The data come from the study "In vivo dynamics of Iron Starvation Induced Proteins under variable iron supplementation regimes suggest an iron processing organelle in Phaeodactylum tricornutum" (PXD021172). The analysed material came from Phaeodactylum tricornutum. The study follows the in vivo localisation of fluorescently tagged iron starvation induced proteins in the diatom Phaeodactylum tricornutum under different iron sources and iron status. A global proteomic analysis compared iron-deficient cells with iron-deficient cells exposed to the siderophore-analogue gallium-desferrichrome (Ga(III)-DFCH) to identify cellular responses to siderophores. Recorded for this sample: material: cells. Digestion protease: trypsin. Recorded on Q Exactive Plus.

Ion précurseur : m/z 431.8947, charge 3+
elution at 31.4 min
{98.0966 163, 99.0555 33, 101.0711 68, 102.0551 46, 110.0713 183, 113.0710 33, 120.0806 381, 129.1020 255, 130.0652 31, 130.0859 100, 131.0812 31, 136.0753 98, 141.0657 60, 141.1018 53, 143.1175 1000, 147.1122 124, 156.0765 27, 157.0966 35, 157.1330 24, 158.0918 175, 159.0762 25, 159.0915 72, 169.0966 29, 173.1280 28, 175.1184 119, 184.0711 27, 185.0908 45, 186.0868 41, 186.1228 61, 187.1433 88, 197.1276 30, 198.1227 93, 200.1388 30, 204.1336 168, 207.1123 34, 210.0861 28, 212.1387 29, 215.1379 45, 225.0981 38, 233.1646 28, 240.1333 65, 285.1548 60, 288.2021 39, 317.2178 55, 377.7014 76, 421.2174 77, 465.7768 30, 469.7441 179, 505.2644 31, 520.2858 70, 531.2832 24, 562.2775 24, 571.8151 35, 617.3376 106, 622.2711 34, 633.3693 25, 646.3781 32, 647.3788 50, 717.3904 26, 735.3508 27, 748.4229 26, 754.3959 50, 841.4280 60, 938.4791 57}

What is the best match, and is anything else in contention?
[+57.0215]-LNAPSHWNLGK (prob. 0.85)

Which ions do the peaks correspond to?
143.1175 a1; 129.1020 y1-H2O; 110.0713 Imm-H; 469.7441 y8^2; 158.0918 internal NA-CO; 204.1336 y2; 147.1122 y1; 617.3376 y5; 130.0859 y1-NH3; 421.2174 y7^2; 377.7014 y6^2; 159.0915 Imm-W; 186.1228 y2-H2O; 285.1548 b2; 841.4280 y7; 938.4791 y8; 317.2178 y3; 141.1018 internal AP-CO; 754.3959 y6; 185.0908 internal PS; 186.0868 internal NA; 225.0981 internal SH; 157.0966 internal PS-CO; 622.2711 internal PSHWN; 505.2644 y9^2; 169.0966 internal AP; 735.3508 internal PSHWNL; 562.2775 y10^2

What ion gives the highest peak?
Ion: a1. m/z: 143.1175. Corresponds to the first residue (L), charge 1+, minus CO.